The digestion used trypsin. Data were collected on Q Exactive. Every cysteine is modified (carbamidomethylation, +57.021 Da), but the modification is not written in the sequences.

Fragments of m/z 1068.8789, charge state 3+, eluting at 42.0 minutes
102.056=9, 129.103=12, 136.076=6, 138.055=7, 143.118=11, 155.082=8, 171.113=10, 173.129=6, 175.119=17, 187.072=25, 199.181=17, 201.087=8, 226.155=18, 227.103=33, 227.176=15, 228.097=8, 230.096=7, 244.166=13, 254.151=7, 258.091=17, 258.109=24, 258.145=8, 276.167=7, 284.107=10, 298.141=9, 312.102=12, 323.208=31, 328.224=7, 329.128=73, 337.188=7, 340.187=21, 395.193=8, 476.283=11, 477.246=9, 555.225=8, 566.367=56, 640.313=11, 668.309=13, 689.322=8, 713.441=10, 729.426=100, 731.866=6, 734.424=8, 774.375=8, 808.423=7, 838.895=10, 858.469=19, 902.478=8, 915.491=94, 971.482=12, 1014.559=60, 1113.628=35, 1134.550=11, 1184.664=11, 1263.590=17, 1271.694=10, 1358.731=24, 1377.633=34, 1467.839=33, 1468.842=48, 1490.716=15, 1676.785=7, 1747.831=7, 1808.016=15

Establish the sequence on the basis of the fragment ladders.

With m/z 1068.8789 and charge 3+, the precursor has a neutral mass of 3203.615 Da.

y series, read from the C-terminus, beginning at water plus a proton (19.018):
y1 175.119: +156.101 = R
y2 276.167: +101.048 = T
y4 476.283: +200.116 = maybe L/I + S, or T + V; order not shown
y(n) 729.426: +253.143 = maybe P + R; order not shown
y(n) 858.469: +129.043 = E
y(n) 915.491: +57.022 = G
y(n) 1014.559: +99.068 = V
y(n) 1113.628: +99.069 = V
y(n) 1184.664: +71.036 = A
y(n) 1271.694: +87.030 = S
y(n) 1358.731: +87.037 = S
Subtracting the last y ion from MH+: 1845.89 = residues not identified by this step

b series, N-terminal end first, starting from the mass of a proton (1.007):
b2 227.176: +226.169 = a mass that would fit L/I + L/I
b3 328.224: +101.048 = T
b(n) 808.423: +480.199 = residues not identified by this step
b(n) 971.482: +163.059 = Y
b(n) 1134.550: +163.068 = Y
b(n) 1263.590: +129.040 = E
b(n) 1377.633: +114.043 = a mass that would fit N, or G + G
b(n) 1490.716: +113.083 = L/I
b(n) 1676.785: +186.069 = maybe W, or A + D, or E + G; order not shown
b(n) 1747.831: +71.046 = A

Across the two ladders, b 1747.831 to the complement of y 1358.731: 99.07 = V

Partial sequence: [gap 226.169]T[gap 480.199]YYE[gap 114.043]L[gap 186.069]AVSSAVVGE[gap 253.143][gap 200.116]TR. Any L could be I.

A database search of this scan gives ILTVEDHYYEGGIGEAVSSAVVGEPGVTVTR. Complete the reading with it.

The gap of 226.169 is IL, calculated 226.168.
The gap of 480.199 is VEDH, calculated 480.197.
The gap of 114.043 is GG, calculated 114.043.
The gap of 186.069 is GE, calculated 186.064.
The gap of 253.143 is PGV, calculated 253.143.
The gap of 200.116 is TV, calculated 200.116.
Calculated mass 3203.599 Da; observed 3203.615 Da.

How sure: near certain, 99%
Fragment assignments: y1 at 175.119, y2 at 276.167, y4 at 476.283, y7 at 729.426, y8 at 858.469, y9 at 915.491, y10 at 1014.559, y11 at 1113.628, y12 at 1184.664, y13 at 1271.694, y14 at 1358.731, b2 at 227.176, b3 at 328.224, b7 at 808.423, b8 at 971.482, b9 at 1134.550, b10 at 1263.590, b12 at 1377.633, b12++ at 689.322, b13 at 1490.716, b14++ at 774.375, b15 at 1676.785, b15++ at 838.895, b16 at 1747.831, a2 at 199.181, GI-CO internal at 143.118, PG internal at 155.082, GI internal at 171.113, EG internal at 187.072, EA internal at 201.087, EP internal at 227.103, PGV internal at 254.151, GEA internal at 258.109, AVS internal at 258.145, imm. E at 102.056, imm. Y at 136.076
Apparently also in the isolation window: CPAPELPGGPSVFIFPPKPK, charge 2, m/z 1068.07; its peaks: y2 at 244.166, b2 at 258.091, b3 at 329.128, b5 at 555.225, y5 at 566.367, b6 at 668.309, y6 at 713.441, y14 at 1467.839